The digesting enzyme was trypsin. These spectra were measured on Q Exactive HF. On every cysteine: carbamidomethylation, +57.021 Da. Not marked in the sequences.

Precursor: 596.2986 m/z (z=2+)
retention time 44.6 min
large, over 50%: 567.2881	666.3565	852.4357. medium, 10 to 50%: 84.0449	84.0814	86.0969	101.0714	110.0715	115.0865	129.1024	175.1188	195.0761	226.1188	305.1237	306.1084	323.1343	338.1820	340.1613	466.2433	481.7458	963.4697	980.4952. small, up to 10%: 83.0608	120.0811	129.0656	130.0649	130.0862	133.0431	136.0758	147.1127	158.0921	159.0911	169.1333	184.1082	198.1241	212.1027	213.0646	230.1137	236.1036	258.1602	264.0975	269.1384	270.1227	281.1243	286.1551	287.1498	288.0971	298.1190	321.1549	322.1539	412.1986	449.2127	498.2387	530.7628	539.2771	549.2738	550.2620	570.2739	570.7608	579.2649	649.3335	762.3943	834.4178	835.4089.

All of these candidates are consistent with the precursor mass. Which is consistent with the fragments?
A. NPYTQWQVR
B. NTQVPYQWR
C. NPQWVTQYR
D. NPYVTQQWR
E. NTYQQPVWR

C, i.e. NPQWVTQYR.

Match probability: 0.99
Explained peaks: 175.1188 (y1), 338.1820 (y2), 466.2433 (y3), 567.2881 (y4), 666.3565 (y5), 852.4357 (y6), 980.4952 (y7), 539.2771 (y8^2+), 212.1027 (b2), 340.1613 (b3), 158.0921 (y1-17), 321.1549 (y2-17), 449.2127 (y3-17), 549.2738 (y4-18), 550.2620 (y4-17), 649.3335 (y5-17), 834.4178 (y6-18), 835.4089 (y6-17), 963.4697 (y7-17), 481.7458 (y7-18^2+), 530.7628 (y8-17^2+), 195.0761 (b2-17), 322.1539 (b3-18), 323.1343 (b3-17), 184.1082 (a2), 198.1241 (int. PQ-28), 226.1188 (int. PQ), 230.1137 (int. TQ), 258.1602 (int. WV-28), 286.1551 (int. WV), 412.1986 (int. PQW), 84.0449 (imm. Q-17), 101.0714 (imm. Q), 136.0758 (imm. Y), 159.0911 (imm. W)